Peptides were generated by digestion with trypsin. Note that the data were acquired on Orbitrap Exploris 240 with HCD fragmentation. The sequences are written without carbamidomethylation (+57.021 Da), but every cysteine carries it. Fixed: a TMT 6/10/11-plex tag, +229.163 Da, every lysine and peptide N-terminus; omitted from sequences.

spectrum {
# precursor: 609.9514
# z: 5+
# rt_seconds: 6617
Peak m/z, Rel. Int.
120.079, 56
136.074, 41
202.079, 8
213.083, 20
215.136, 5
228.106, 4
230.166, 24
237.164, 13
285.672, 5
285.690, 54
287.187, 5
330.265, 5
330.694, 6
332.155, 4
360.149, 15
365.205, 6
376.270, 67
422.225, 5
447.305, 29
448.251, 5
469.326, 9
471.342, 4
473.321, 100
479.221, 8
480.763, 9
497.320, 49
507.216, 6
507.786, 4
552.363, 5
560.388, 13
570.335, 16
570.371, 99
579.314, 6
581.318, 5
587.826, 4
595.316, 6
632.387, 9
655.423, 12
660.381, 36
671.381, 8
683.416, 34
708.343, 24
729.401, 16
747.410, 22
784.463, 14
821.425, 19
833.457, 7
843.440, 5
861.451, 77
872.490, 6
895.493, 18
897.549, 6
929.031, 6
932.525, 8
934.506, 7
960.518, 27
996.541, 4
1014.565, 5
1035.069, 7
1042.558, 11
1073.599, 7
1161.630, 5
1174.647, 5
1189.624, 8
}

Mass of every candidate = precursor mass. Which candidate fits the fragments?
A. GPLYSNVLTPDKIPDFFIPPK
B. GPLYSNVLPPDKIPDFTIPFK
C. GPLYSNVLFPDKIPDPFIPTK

Option A. How many b and y ions match? 16 for A, 8 for B and 8 for C.

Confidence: 99%
Annotated peaks: 120.079 imm(F) | 136.074 imm(Y) | 202.079 int SN | 213.083 int PD | 215.136 int LT | 230.166 whole tag | 237.164 y2++ | 285.690 y3++ | 287.187 b1 | 360.149 int PDF | 376.270 y1 | 469.326 a3 | 471.342 int KI | 473.321 y2 | 497.320 b3 | 507.216 int PDFF | 552.363 y3-H2O | 570.335 int PDK | 570.371 y3 | 632.387 a4 | 660.381 b4 | 671.381 int TPDK | 683.416 int PDKI | 729.401 b5-H2O | 747.410 b5 | 833.457 a6 | 843.440 b6-H2O | 861.451 b6 | 872.490 b12++ | 895.493 int PDKIPD | 929.031 b13++ | 932.525 a7 | 960.518 b7 | 1035.069 b15++ | 1073.599 b8 | 1174.647 b9